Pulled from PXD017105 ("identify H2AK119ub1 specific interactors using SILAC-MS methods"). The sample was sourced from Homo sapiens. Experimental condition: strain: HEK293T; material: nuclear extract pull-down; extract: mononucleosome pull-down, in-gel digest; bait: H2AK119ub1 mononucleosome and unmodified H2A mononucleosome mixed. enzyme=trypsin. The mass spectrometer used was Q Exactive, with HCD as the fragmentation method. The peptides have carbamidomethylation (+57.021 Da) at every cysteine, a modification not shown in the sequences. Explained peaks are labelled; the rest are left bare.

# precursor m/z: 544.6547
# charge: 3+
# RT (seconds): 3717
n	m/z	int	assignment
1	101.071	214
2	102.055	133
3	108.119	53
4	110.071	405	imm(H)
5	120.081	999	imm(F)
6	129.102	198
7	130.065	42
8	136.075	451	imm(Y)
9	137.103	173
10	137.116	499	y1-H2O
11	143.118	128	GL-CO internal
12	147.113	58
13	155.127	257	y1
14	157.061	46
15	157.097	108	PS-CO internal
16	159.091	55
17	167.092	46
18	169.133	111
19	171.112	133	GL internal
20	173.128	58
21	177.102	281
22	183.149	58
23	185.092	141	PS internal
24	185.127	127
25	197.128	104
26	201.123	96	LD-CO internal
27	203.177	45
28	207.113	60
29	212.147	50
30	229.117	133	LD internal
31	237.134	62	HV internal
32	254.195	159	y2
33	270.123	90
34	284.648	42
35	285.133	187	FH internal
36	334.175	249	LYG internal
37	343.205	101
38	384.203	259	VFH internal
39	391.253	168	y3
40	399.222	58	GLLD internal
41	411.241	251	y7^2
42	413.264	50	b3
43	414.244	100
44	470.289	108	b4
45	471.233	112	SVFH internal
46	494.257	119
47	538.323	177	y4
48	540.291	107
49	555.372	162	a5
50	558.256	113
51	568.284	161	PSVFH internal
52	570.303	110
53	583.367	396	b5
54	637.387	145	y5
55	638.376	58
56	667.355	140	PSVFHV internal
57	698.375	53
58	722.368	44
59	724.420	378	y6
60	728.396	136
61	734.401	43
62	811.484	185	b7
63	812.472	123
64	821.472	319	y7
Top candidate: K(+8)LYGLLDPSVFHVK(+8) - 99%
Formula: C66[13C]12H122N14[15N]4O19 | Theoretical neutral mass: 1630.9418 Da | Matched intensity: 69% | Bonds covered: 10 of 13 | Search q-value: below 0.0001 | Observed mass: 1630.942 Da